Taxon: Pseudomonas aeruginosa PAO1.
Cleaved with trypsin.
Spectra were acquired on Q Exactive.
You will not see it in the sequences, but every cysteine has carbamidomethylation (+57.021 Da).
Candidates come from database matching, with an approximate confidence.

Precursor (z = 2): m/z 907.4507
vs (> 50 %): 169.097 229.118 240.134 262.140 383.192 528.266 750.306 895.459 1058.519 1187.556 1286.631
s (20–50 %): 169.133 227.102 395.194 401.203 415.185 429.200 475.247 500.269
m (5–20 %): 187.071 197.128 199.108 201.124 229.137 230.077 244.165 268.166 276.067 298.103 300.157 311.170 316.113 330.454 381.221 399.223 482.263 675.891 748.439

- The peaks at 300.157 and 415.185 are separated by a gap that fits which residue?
  With a residue mass of 115.027, aspartate (D) matches the gap of 115.028.

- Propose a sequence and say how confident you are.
    VEADLVEYGTVEQHPK, probability 0.99

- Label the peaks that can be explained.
  internal AD (187.071); a2 (201.124); b2 (229.118); y2 (244.165); internal EAD-H2O (298.103); b3 (300.157); internal EAD (316.113); y3 (381.221); internal ADLV (399.223); b4 (415.185); internal EADL (429.200); a5 (500.269); b5 (528.266); y8 (895.459); y9 (1058.519); y10 (1187.556); y11 (1286.631)
Apparently also in the isolation window: AAPAPEPVADVCSDSDNDGVCDNVDK [z=3] - b3 (240.134); y2 (262.140); b4 (311.170); y4 (475.247); y6 (750.306)